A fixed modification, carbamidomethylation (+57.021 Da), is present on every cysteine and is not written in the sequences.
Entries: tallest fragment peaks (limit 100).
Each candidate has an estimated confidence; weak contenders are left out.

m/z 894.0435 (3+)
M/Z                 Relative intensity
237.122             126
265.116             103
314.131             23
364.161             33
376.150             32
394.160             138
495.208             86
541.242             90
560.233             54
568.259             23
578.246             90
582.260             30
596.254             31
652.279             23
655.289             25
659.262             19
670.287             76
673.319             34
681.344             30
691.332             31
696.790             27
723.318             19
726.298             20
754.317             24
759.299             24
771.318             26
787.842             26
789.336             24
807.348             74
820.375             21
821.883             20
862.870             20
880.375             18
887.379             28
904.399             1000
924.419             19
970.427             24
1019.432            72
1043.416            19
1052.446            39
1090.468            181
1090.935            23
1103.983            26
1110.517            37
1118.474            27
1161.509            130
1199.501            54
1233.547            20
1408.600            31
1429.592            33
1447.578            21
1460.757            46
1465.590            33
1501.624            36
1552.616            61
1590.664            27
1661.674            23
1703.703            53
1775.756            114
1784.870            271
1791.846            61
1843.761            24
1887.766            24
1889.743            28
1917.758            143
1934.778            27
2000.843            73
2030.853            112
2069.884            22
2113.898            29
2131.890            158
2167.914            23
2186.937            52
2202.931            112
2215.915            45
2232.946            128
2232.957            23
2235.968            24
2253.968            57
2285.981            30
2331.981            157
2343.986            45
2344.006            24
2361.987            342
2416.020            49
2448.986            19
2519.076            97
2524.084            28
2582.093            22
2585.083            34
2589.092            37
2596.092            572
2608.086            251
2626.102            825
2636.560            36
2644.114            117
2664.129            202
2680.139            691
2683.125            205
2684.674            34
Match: TYETTLEK[+162.0528]CCAAADPHECYAK
Certainty: highly likely, 90%
Mods: a hexose on K8
Chemical formula: C111H170N28O43S3
Theoretical neutral mass: 2679.1139 Da
Share of listed intensity explained: 39%
Cleavages seen: 13 of 20
Source protein: Albumin (ALB, P02768)
Protein positions: 376-396
Protein's organism: Homo sapiens
Observed mass: 2679.109 Da
Order not fixed by the main ion series: T1-Y2, L6-K8, C10-A11, C18-K21
Assignments: a2 237.122, b2 265.116, internal PHE 364.161, b3-H2O 376.150, b3 394.160, b4 495.208, y4 541.242, a5 568.259, b5-H2O 578.246, b5 596.254, y5-H2O 652.279, y5 670.287, b6-H2O 691.332, y12 2+ 696.790, y6-H2O 789.336, y6 807.348, b7-H2O 820.375, y7-NH3 887.379, y7 904.399, y8 1019.432, y9 1090.468, b8-H2O 1110.517, y10 1161.509, y19-H2O 2+ 1199.501, b11-H2O 1501.624, y13 1552.616, b12 1590.664, b13 1661.674, y17-H2O 2167.914, y19 2416.020, prec 2680.139

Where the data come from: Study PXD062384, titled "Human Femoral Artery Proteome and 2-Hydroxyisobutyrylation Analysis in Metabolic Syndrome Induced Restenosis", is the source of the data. This one is from Homo sapiens. Peptides were produced with trypsin as the protease. Measurements were performed with timsTOF Pro as the instrument. Fragment peaks have been charge-reduced to 1+ wherever their charge could be determined.